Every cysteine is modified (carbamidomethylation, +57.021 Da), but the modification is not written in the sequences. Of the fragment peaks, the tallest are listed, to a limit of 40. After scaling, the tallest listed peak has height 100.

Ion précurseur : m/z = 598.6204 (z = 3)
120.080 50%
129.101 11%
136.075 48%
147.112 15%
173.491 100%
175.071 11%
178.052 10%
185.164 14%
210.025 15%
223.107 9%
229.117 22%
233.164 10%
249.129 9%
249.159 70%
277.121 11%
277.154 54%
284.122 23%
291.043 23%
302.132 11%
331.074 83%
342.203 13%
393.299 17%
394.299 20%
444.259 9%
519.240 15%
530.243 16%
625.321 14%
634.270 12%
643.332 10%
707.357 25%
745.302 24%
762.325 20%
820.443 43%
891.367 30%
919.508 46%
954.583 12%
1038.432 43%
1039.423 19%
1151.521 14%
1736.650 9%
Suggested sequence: DSVVEILFEQDNEEK
Confidence in the match: 0.99
Lower-ranked matches: none found
Modifications: none; Elemental formula: C77H120N18O31; Mass error: +1.5 ppm; Share of listed intensity explained: 33%; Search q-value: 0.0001; Protein's organism: Mus musculus; Neutral mass: 1792.839 Da; Residues the ladder does not order: D1-V3, V4-E5, N12-E14
Fragment matches:
120.080 50% Imm-F
129.101 11% y1-H2O
136.075 48% none
147.112 15% y1
173.491 100% none
175.071 11% a2
178.052 10% none
185.164 14% none
210.025 15% none
223.107 9% none
229.117 22% none
233.164 10% none
249.129 9% none
249.159 70% none
277.121 11% none
277.154 54% none
284.122 23% b3-H2O
291.043 23% none
302.132 11% b3
331.074 83% none
342.203 13% int(VEI)
393.299 17% none
394.299 20% none
444.259 9% none
519.240 15% y4
530.243 16% b5
625.321 14% b6-H2O
634.270 12% y5
643.332 10% b6
707.357 25% none
745.302 24% y6-NH3
762.325 20% y6
820.443 43% none
891.367 30% y7
919.508 46% none
954.583 12% none
1038.432 43% y8
1039.423 19% none
1151.521 14% y9
1736.650 9% none

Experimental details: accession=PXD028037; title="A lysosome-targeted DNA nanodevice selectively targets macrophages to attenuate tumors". Organism of origin: Mus musculus. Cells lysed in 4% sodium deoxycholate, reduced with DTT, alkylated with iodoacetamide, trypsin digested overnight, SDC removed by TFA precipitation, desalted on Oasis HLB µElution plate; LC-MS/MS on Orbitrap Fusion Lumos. Digestion of the proteins employed trypsin. The instrument was Orbitrap Fusion Lumos, and the fragmentation method was HCD.